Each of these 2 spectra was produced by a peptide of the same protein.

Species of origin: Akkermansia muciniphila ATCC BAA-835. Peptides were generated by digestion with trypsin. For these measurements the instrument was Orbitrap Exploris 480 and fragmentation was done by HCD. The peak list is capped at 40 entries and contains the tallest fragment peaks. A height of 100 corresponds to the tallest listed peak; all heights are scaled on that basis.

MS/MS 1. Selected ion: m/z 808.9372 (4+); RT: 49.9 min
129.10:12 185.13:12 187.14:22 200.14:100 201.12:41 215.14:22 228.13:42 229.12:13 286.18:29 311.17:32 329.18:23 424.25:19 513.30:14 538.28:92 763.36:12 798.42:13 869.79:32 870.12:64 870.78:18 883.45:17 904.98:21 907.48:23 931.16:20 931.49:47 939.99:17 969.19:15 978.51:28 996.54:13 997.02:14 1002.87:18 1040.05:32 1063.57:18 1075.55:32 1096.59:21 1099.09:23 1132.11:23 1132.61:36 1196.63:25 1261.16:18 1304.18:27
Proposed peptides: {"NITLALSQEALSLIIKNGYDPQYGARPMR": 0.99}
Fragment ions: 185.13 [int. LA], 187.14 [int. IT-CO], 200.14 [a2], 201.12 [int. LS], 215.14 [int. IT], 228.13 [b2], 286.18 [int. TLA], 311.17 [b3-H2O], 329.18 [b3], 424.25 [b4-H2O], 513.30 [b5], 538.28 [y9^2], 869.79 [y23^3], 870.12 [y23^3 iso1], 883.45 [y15^2], 907.48 [y24^3], 931.16 [y25^3], 931.49 [y25^3 iso1], 939.99 [y16^2], 978.51 [y8], 996.54 [y17^2], 1040.05 [y18^2], 1075.55 [y9], 1096.59 [y19^2], 1132.11 [y20^2], 1132.61 [y20^2 iso1], 1196.63 [y21^2], 1304.18 [y23^2]

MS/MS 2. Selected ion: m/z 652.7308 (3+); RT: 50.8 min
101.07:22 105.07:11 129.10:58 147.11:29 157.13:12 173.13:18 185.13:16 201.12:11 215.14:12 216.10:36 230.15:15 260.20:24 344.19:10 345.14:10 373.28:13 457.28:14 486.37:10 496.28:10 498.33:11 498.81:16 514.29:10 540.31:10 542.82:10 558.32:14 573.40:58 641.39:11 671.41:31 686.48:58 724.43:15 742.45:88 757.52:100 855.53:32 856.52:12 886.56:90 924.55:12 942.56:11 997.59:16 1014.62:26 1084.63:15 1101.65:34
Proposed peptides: {"TKNITLALSQEALSLIIK": 0.99}
Fragment ions: 101.07 [Q immonium], 129.10 [y1-H2O], 147.11 [y1], 157.13 [int. LA-CO], 173.13 [int. LS-CO], 185.13 [int. LA], 201.12 [int. LS], 215.14 [int. IT], 216.10 [int. SQ], 230.15 [b2], 260.20 [y2], 344.19 [b3], 345.14 [int. SQE], 373.28 [y3], 457.28 [b4], 486.37 [y4], 498.81 [y9-H2O^2], 540.31 [b5-H2O], 542.82 [y10-NH3^2], 558.32 [b5], 573.40 [y5], 671.41 [b6], 686.48 [y6], 724.43 [b7-H2O], 742.45 [b7], 757.52 [y7], 855.53 [b8], 886.56 [y8], 924.55 [b9-H2O], 942.56 [b9], 997.59 [y9-NH3], 1014.62 [y9], 1084.63 [y10-NH3], 1101.65 [y10]

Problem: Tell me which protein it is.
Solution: ATPase AAA-2 domain protein (Amuc_0059, B2ULB6).

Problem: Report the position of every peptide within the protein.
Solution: TKNITLALSQEALSLIIK (766-783), NITLALSQEALSLIIKNGYDPQYGARPMR (768-796).

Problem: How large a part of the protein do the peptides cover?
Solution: 4% (31 of 860 residues).